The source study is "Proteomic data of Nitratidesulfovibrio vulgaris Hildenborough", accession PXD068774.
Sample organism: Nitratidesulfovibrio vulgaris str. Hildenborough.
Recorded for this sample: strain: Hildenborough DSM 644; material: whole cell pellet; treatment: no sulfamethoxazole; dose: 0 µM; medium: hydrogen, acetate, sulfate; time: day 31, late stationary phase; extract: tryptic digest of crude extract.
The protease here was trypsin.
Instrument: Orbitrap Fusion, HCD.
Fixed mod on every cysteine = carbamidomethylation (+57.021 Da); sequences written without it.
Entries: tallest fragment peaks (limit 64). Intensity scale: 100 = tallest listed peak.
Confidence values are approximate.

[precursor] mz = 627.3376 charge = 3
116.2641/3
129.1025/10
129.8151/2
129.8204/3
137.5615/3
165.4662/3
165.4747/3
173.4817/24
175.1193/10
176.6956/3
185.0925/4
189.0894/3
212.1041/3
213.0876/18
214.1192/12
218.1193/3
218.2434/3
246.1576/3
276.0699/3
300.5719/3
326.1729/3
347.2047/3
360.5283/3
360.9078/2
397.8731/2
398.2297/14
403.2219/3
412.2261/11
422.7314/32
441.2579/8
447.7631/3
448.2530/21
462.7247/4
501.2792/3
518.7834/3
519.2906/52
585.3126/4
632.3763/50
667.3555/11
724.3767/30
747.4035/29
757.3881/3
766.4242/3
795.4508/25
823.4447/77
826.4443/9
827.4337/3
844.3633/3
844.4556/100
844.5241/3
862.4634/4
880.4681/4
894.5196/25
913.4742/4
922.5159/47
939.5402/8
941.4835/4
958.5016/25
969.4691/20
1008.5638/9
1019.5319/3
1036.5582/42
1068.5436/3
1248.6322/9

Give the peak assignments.
y1 = 175.1193; y2 = 246.1576; y3 = 347.2047; y4 = 448.2530; y5 = 519.2906; y6 = 632.3763; y7 = 747.4035; y8 = 844.4556; y8^2+ = 422.7314; y9 = 958.5016; y16^2+ = 862.4634; b4 = 441.2579; b6 = 667.3555; b7 = 724.3767; b8 = 823.4447; b8^2+ = 412.2261; b9 = 922.5159; b10 = 1036.5582; b10^2+ = 518.7834; b12 = 1248.6322; y5-H2O = 501.2792; y8-H2O = 826.4443; y8-NH3 = 827.4337; b8-H2O^2+ = 403.2219; b10-NH3 = 1019.5319; a2 = 129.1025; a8 = 795.4508; a9 = 894.5196; a10 = 1008.5638; internal PD-CO = 185.0925; internal NP = 212.1041; internal PD = 213.0876; internal VN = 214.1192; internal PDI = 326.1729

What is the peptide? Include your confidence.
GVQRPEGVVNPDIATTAR
How sure: almost certain, 99%

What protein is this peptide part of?
UPF0597 protein DVU_0440 (DVU_0440, Q72EX8), residues 400 to 417.

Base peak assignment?
m/z 844.4556: y8, the last 8 residues (PDIATTAR), charge 1+.

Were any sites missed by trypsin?
No.